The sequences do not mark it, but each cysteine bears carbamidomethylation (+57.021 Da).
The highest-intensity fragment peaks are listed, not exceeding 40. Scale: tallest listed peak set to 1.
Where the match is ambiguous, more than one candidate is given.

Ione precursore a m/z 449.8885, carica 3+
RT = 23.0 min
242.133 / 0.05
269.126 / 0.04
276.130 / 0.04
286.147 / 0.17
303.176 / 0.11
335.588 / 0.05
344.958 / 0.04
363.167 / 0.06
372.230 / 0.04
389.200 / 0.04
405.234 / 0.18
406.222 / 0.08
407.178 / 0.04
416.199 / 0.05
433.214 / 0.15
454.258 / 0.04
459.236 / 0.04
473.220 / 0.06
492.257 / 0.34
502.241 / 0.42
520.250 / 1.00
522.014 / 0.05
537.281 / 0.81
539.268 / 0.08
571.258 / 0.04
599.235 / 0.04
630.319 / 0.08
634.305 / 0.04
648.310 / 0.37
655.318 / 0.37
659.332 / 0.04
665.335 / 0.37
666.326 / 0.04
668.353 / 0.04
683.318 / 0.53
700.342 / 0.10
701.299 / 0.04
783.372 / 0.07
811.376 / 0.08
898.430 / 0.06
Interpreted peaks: y2 at 303.176, y4 at 537.281, y5 at 665.335, b2 at 286.147, b3 at 433.214, b4 at 520.250, b5 at 683.318, b6 at 811.376, y5-NH3 at 648.310, b2-NH3 at 269.126, b3-NH3 at 416.199, b4-H2O at 502.241, a4 at 492.257, a5 at 655.318, a6 at 783.372, internal QSF at 363.167
Hits:
- REFSYQSFQR - 99%
Calculated mass: 1346.6367 Da | Mass error: +5.1 ppm | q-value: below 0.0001 | Source protein: Heat shock protein Hsp20 (SAMN05444388_11620, A0A1M5V7A3) | Organism: Flavobacterium johnsoniae | Precursor neutral mass: 1346.644 Da

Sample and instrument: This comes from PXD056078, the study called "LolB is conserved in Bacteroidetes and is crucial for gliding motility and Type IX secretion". This one is from Flavobacterium johnsoniae. Proteins were subjected to digestion with trypsin. Measurements were performed with timsTOF Pro as the instrument.